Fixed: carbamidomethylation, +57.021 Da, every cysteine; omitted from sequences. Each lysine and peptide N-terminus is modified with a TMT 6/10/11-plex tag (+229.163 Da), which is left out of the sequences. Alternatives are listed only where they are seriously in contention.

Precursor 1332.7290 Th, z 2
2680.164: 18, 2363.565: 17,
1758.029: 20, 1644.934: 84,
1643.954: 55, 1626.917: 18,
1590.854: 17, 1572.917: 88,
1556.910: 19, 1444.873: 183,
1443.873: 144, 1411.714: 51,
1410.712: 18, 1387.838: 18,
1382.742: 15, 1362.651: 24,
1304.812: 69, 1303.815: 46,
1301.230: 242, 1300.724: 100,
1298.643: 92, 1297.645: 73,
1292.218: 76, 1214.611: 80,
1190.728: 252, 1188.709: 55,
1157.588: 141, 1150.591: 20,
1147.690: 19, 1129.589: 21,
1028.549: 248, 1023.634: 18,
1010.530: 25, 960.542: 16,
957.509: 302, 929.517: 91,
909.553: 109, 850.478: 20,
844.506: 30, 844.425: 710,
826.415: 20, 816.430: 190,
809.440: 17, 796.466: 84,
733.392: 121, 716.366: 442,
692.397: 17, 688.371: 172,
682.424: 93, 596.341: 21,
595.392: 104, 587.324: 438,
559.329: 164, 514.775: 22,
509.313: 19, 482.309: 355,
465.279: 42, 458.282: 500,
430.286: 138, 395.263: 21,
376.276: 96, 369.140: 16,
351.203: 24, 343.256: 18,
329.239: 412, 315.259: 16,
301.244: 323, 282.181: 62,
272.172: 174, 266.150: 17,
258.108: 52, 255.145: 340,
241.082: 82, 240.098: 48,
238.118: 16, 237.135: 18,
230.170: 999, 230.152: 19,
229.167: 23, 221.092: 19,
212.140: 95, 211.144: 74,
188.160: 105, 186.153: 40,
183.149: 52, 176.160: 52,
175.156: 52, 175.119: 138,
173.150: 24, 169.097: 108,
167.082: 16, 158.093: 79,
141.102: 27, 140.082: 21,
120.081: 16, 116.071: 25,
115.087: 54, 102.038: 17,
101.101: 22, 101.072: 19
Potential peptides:
1. VEEEQLAEGM(ox)LPAILNSLPLPR	very strong
Modified residues: oxidation on M10 | Calculated mass: 2663.4407 Da | Share of listed intensity explained: 84% | Protein's organism: Mus musculus | Precursor neutral mass: 2663.443 Da | Order not fixed by the main ion series: P12-I14, P19-L20
Fragment ions: 101.072 = immonium Q, 141.102 = int(PA-CO), 158.093 = y1-NH3+, 169.097 = int(PA), 175.119 = y1+, 183.149 = int(LP-CO), 211.144 = int(LP), 230.170 = tag ion, 240.098 = int(EQ-H2O), 255.145 = y2-NH3+, 258.108 = int(EQ), 272.172 = y2+, 282.181 = int(LPA), 301.244 = a1+, 329.239 = b1+, 395.263 = int(LPAI), 430.286 = a2+, 458.282 = b2+, 465.279 = y4-NH3+, 482.309 = y4+, 559.329 = a3+, 587.324 = b3+, 595.392 = y5+, 596.341 = int(PAILNS), 682.424 = y6+, 688.371 = a4+, 716.366 = b4+, 796.466 = y7+, 816.430 = a5+, 826.415 = b5-H2O+, 844.425 = b5+, 909.553 = y8+, 929.517 = a6+, 957.509 = b6+, 1010.530 = b7-H2O+, 1028.549 = b7+, 1129.589 = a8+, 1157.588 = b8+, 1190.728 = y11+, 1214.611 = b9+, 1297.645 = b10-CH4SO+, 1298.643 = b10-CH4SO+ iso1, 1300.724 = parent-CH4SO++, 1301.230 = parent-CH4SO++ iso1, 1303.815 = y12+, 1304.812 = y12+ iso1, 1443.873 = y14-CH4SO+, 1444.873 = y14-CH4SO+ iso1, 1572.917 = y15-CH4SO+, 1643.954 = y16-CH4SO+

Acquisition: Sample organism: Mus musculus. Sample details: strain: C57BL/6 background; material: tibialis anterior muscle; health: mixed: healthy and Duchenne muscular dystrophy models; time: 16 weeks of age; multiplexed genotypes: wild type, mdx, mdx52 (3 mice each); fraction: IEF fraction 22. Proteins were subjected to digestion with trypsin. Note that the data were acquired on Q Exactive with HCD fragmentation.